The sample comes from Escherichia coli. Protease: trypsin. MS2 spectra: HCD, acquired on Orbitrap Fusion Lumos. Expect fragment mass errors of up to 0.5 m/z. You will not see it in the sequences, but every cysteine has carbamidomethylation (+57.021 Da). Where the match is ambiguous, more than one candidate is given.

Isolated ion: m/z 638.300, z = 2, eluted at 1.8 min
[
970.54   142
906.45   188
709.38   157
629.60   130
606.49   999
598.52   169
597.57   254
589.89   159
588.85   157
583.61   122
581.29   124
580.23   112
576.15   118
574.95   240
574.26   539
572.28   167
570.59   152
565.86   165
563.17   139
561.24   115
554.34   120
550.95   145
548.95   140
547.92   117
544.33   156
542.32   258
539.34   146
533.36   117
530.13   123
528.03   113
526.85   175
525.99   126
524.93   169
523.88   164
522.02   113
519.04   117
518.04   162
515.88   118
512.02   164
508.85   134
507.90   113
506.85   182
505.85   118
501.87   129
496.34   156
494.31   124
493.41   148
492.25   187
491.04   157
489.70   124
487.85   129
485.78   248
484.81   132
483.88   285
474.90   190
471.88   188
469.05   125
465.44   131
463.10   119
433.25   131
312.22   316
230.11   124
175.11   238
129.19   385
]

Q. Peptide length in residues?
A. It contains 10 residues.

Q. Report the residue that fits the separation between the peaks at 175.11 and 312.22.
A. The match is histidine (H): gap 137.11, residue mass 137.06.

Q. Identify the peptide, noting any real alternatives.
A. KLNM[+15.9949]M[+15.9949]NAEHR (high, 99%)

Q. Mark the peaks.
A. y1 at 175.11, y2 at 312.22, y9(2+) at 574.26, parent-18(2+) at 629.60

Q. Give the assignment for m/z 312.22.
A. Assignment for m/z 312.22: y2, i.e. the last 2 residues (HR), charge 1+.

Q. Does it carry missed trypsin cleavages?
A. Yes: after K1 (1 in all).